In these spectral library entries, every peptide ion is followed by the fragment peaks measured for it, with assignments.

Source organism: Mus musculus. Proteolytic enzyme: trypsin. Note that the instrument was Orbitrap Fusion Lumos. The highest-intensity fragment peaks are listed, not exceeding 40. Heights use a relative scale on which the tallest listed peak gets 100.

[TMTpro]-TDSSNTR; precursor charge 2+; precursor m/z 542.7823
110.07 15
112.09 6 "imm R-NH3"
158.09 13 "y1-NH3"
175.12 44 "y1"
230.17 9
259.14 9 "y2-NH3"
276.17 9 "y2"
305.21 6 "whole tag"
323.22 5
356.16 6
373.18 10 "y3-NH3"
390.21 9 "y3"
406.26 5 "b1"
461.25 9
477.24 6 "y4"
510.77 16
521.29 19 "b2"
546.26 7 "y5-H2O"
564.27 100 "y5"
590.31 5 "b3-H2O"
608.32 9 "b3"
677.34 7 "b4-H2O"
679.30 7 "y6"
695.35 9 "b4"
809.39 10 "b5"
837.37 4
855.39 8
861.40 9
863.41 16
865.42 17
867.39 5
907.40 16
909.41 11
910.41 14
911.41 15
912.41 21
924.42 74
927.43 95
929.43 86
954.42 13
Certainty: high, 99%

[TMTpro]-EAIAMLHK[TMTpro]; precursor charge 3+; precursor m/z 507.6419
110.07 85 "imm H"
120.08 10
156.08 6
223.15 7 "int LH-CO"
230.17 20
232.18 5
251.15 8 "int LH"
305.21 37 "whole tag"
322.24 6
323.22 7
388.29 23
406.26 10 "a1"
418.30 22
430.25 7
434.26 25 "b1"
444.26 7
450.32 8
451.32 93 "y1"
505.29 60 "b2"
522.36 33
565.37 13
588.38 88 "y2"
590.38 9 "a3"
618.38 63 "b3"
622.39 16
635.44 13
639.41 10
689.41 100 "b4"
701.46 10 "y3"
722.45 13
749.44 6
750.44 47
792.46 5 "a5"
820.45 47 "b5"
903.54 7 "y5"
933.54 11 "b6"
1013.66 6
1028.64 6
1056.63 10
1364.79 10
Certainty: high, 99%

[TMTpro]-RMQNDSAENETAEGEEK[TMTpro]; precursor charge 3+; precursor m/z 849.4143
224.30 19
227.84 19
228.72 18
230.17 54
244.09 18 "int EN"
274.70 21
305.21 50 "whole tag"
313.92 18
351.42 19
451.32 93 "y1"
475.25 39 "b5 2+"
475.75 60
494.11 20
518.76 20 "b6 2+"
537.58 20
540.28 28
580.36 38 "y2"
653.81 23
709.40 21 "y3"
726.85 32
748.35 19
766.42 53 "y4"
767.43 55
768.86 28
791.37 28
806.47 80
895.47 25 "y5"
949.48 52 "b5"
1008.28 20
1019.49 26 "b6-NH3"
1059.19 20
1073.74 22
1080.56 31
1175.42 21
1208.18 20
1208.60 21 "a8"
1236.60 84 "b8"
1350.64 100 "b9"
1451.68 25 "a10"
1479.68 81 "b10"
Certainty: high, 99%

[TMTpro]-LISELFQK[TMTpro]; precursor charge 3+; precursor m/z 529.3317
120.08 57 "imm F"
165.10 5
175.12 3
194.65 2
199.07 5 "int SE-H2O"
217.08 4 "int SE"
226.16 2 "y1 2+"
230.17 8
233.16 3
276.13 4 "int FQ"
300.70 3
305.21 14 "whole tag"
319.19 3
321.21 3
388.29 7
390.30 8 "a1"
416.29 3
418.30 39 "b1"
450.32 3
451.32 57 "y1"
461.30 4
503.39 2 "a2"
531.38 29 "b2"
561.37 15 "y2-H2O"
562.35 33 "y2-NH3"
565.37 4
579.38 32 "y2"
600.40 20 "b3-H2O"
618.41 21 "b3"
631.34 3
691.41 3
701.45 2
709.42 3 "y3-NH3"
719.46 15 "a4"
726.44 16 "y3"
729.45 15 "b4-H2O"
746.45 3
747.46 100 "b4"
832.54 6 "a5"
860.54 30 "b5"
Certainty: high, 99%

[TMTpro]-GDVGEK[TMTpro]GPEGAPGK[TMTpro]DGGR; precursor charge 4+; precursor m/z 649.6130
175.12 13 "y1"
230.17 20
232.18 6
289.16 100 "y3"
305.21 12 "whole tag"
358.18 9
386.18 7 "y4-H2O"
388.29 8
404.19 22 "y4"
451.32 6
477.26 24 "b2"
576.33 6 "b3"
633.35 6 "b4"
702.41 6 "int PGK[TMTpro]D"
762.39 10 "b5"
835.45 8
990.56 22 "y7"
1118.62 14 "y9"
1189.60 5
1194.70 7 "b6"
1246.62 6
1251.72 9 "b7"
1320.68 5
1344.72 7 "y11"
1401.74 14 "y12"
1449.74 11
1534.83 6 "b10"
1605.87 6 "b11"
1963.05 15
2151.15 12
2210.14 7
2263.15 10
2268.17 11
2276.16 15
2280.17 16
2285.18 42
2421.28 13
2435.29 12
2439.30 64
2595.42 27 "precursor"
Certainty: high, 99%

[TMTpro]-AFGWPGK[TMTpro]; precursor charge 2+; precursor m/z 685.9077
110.07 24
120.08 9 "imm F"
136.08 10
159.09 8 "imm W"
175.12 7
181.59 7
230.17 47
232.18 13
305.21 43 "whole tag"
323.22 16
348.26 18 "a1"
376.25 35 "b1"
376.29 13
388.29 12
403.28 13
404.28 18
418.30 6
450.27 8
451.32 60 "y1"
492.80 7
508.34 10 "y2"
516.36 6
517.37 13
523.32 18 "b2"
580.34 40 "b3"
587.40 7
588.40 15
605.39 100 "y3"
614.38 11
658.44 10
659.44 13
677.41 18
697.39 13
738.42 41
758.51 6
848.49 9 "y5"
1195.68 13
1213.68 6
1215.68 13
1530.83 27
Certainty: high, 99%